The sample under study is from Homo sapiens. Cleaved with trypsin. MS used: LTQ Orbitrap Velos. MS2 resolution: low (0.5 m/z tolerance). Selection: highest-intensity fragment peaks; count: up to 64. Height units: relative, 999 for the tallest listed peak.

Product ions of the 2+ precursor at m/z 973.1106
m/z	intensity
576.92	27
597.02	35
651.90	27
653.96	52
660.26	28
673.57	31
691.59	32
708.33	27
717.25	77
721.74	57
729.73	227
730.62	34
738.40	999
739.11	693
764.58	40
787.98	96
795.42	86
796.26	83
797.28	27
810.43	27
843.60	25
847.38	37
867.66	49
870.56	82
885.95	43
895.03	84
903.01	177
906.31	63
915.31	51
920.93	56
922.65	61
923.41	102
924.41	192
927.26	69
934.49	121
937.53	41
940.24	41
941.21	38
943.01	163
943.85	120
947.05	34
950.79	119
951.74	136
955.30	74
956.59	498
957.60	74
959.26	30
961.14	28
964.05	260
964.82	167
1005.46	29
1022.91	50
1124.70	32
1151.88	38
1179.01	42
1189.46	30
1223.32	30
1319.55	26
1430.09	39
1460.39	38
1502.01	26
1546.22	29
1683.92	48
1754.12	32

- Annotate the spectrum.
  597.02 (y10 2+) | 729.73 (y13-H2O 2+) | 738.40 (y13 2+) | 795.42 (y7) | 923.41 (y8) | 964.05 (p-H2O 2+) | 1683.92 (b15) | 1754.12 (b16-NH3)

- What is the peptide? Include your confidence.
  LIKDGLIIRKPVTVHSR (confidence 99%)

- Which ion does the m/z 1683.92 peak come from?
  m/z 1683.92 is labelled b15, which refers to the first 15 residues (LIKDGLIIRKPVTVH), charge 1+.

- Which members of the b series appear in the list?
  b15.

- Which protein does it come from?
  Large ribosomal subunit protein eL19 (RPL19, P84098), residues 44 to 60.